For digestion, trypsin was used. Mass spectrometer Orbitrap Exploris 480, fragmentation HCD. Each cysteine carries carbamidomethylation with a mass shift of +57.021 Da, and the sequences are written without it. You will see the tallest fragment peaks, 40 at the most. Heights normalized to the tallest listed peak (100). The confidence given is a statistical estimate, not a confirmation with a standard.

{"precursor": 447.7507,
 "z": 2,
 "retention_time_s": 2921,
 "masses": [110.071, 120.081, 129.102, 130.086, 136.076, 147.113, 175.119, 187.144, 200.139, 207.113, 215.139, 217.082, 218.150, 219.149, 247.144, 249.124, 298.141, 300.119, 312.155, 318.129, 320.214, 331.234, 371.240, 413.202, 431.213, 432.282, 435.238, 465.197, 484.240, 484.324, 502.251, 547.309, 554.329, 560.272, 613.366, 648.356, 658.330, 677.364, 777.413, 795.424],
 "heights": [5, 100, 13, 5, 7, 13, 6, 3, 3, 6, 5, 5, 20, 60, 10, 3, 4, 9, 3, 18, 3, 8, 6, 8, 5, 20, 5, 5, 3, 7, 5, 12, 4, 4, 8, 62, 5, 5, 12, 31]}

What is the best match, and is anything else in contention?
VFTDTLAK - near certain, 99%

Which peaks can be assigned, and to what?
{"F immonium": 120.08, "y1-H2O": 129.10, "y1-NH3": 130.09, "y1": 147.11, "internal TL-CO": 187.14, "y2-H2O": 200.14, "internal TL": 215.14, "internal TD": 217.08, "y2": 218.15, "a2": 219.15, "b2": 247.14, "internal FT": 249.12, "internal TDT-H2O": 300.12, "internal TDT": 318.13, "y3": 331.23, "internal TDTL": 431.21, "y4": 432.28, "internal FTDT": 465.20, "y5": 547.31, "y6": 648.36, "y7-H2O": 777.41, "y7": 795.42}

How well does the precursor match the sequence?
The theoretical m/z is 447.7502, which gives an error of +1.1 ppm.

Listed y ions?
y1, y2, y3, y4, y5, y6 and y7.

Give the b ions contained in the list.
b2.